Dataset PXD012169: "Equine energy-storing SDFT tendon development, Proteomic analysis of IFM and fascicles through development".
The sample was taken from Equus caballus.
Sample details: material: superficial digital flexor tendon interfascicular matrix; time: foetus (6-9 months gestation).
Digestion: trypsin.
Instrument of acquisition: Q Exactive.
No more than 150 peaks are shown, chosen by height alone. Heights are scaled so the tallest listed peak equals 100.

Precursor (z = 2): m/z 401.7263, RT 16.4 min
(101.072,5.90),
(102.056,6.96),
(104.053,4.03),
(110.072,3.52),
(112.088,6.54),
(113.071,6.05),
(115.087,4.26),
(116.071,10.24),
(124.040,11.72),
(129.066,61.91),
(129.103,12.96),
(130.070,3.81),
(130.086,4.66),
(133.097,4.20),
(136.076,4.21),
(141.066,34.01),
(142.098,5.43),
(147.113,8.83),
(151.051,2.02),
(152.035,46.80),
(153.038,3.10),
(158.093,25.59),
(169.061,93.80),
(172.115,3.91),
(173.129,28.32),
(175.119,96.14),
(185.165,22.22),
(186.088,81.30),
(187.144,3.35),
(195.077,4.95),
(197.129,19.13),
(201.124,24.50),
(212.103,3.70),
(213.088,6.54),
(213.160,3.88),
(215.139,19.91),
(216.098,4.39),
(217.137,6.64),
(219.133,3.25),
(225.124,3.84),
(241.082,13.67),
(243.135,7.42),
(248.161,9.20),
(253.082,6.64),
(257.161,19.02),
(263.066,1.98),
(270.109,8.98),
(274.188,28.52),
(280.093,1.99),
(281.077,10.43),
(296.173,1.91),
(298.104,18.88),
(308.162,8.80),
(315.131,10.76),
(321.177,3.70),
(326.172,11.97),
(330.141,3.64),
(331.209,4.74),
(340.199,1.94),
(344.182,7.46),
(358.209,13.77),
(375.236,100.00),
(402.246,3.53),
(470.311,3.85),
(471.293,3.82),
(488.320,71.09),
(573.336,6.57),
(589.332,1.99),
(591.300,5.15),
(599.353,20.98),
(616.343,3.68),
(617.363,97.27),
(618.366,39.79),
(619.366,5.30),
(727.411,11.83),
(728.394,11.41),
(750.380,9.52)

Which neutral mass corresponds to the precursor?
Applying (m/z − 1.00728) × 2 yields 801.438 Da.

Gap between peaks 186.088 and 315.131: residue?
Between the peaks lies a gap of 129.043, matching glutamate (E), for which the residue mass is 129.043.

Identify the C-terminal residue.
Arginine [R].

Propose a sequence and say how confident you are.
GQEITVR
Chance of being right: 99%

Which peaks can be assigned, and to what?
101.07 -> imm. Q, 102.06 -> imm. E, 112.09 -> imm. R-NH3, 158.09 -> a2, 169.06 -> b2-NH3, 173.13 -> internal TV-CO, 175.12 -> y1, 186.09 -> b2, 187.14 -> internal IT-CO, 197.13 -> internal IT-H2O, 201.12 -> internal TV, 215.14 -> internal IT, 225.12 -> internal EI-H2O, 243.14 -> internal EI, 257.16 -> y2-NH3, 274.19 -> y2, 298.10 -> b3-NH3, 315.13 -> b3, 326.17 -> internal EIT-H2O, 344.18 -> internal EIT, 358.21 -> y3-NH3, 375.24 -> y3, 470.31 -> y4-H2O, 471.29 -> y4-NH3, 488.32 -> y4, 599.35 -> y5-H2O, 617.36 -> y5, 618.37 -> y5 isotope, 619.37 -> y5 2nd isotope, 727.41 -> y6-H2O, 728.39 -> y6-NH3

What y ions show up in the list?
y1, y2, y3, y4 and y5.

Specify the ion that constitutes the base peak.
m/z 375.236 is assigned as y3, that is, the last 3 residues (TVR), charge 1+.